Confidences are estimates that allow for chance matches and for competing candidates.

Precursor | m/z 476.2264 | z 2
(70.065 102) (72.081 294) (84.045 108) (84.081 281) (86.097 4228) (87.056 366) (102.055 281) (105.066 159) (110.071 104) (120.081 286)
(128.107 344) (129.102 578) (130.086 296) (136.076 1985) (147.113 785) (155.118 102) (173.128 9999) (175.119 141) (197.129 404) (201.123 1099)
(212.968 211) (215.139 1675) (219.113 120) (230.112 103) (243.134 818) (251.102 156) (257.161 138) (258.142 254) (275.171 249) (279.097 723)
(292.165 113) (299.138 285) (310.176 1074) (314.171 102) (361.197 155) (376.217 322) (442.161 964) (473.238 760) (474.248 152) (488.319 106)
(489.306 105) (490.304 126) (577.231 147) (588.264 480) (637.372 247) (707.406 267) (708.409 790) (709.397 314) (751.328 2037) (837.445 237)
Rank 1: SIYDYYK
Match probability: 98%
Could also be: none
Modifications: none
Calculated mass: 950.4385 Da
Share of listed intensity explained: 73%
From protein: (S)-2-hydroxy-acid oxidase (HAO1, E1BC79)
Protein's organism: Bos taurus
Residues the ladder does not order: S1-I2
Ions assigned: 84.081 (imm K-NH3), 86.097 (imm L/I), 129.102 (y1-H2O), 130.086 (y1-NH3), 136.076 (imm Y), 147.113 (y1), 173.128 (a2), 201.123 (b2), 251.102 (internal YD-CO), 279.097 (internal YD), 292.165 (y2-H2O), 310.176 (y2), 442.161 (internal YDY), 473.238 (y3), 588.264 (y4), 751.328 (y5)

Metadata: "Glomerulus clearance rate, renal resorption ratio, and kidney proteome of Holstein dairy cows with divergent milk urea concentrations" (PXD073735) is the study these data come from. The sample was prepared from Bos taurus. Experimental condition: strain: German Holstein; material: kidney cortex and medulla; medium: total mixed ration, 15% crude protein. Digested with trypsin. Spectra were acquired on Q Exactive HF.